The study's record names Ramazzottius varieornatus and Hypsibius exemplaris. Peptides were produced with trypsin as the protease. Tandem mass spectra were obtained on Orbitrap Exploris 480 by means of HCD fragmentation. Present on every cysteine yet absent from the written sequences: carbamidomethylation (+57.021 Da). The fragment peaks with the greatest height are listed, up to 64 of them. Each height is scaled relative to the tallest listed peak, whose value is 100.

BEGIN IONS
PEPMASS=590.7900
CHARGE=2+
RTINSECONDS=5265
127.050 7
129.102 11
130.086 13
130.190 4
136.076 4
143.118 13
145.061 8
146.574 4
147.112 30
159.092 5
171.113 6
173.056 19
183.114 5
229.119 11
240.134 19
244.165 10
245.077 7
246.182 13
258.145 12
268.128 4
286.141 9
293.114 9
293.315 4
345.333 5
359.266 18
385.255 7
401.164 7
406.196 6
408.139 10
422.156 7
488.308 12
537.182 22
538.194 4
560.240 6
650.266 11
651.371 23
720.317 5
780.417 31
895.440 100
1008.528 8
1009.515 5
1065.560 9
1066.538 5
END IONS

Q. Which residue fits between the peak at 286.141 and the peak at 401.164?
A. The difference is 115.023, which corresponds to aspartate (D), residue mass 115.027.

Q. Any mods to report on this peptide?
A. Yep: deamidation on N1.

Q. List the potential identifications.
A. {"N[+0.9840]GLDEYELVK": "95%"}

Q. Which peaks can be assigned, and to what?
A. y1-H2O 129.102; y1-NH3 130.086; imm Y 136.076; int(GL-CO) 143.118; a2 145.061; y1 147.112; int(GL) 171.113; b2 173.056; int(LD) 229.119; int(DE) 245.077; y2 246.182; a3 258.145; b3-H2O 268.128; b3 286.141; int(EY) 293.114; y3 359.266; b4 401.164; int(YEL) 406.196; int(DEY) 408.139; int(EYE) 422.156; y4 488.308; int(DEYE) 537.182; y5 651.371; y6 780.417; y7 895.440; y8 1008.528; y9 1065.560

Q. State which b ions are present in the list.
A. b2, b3 and b4.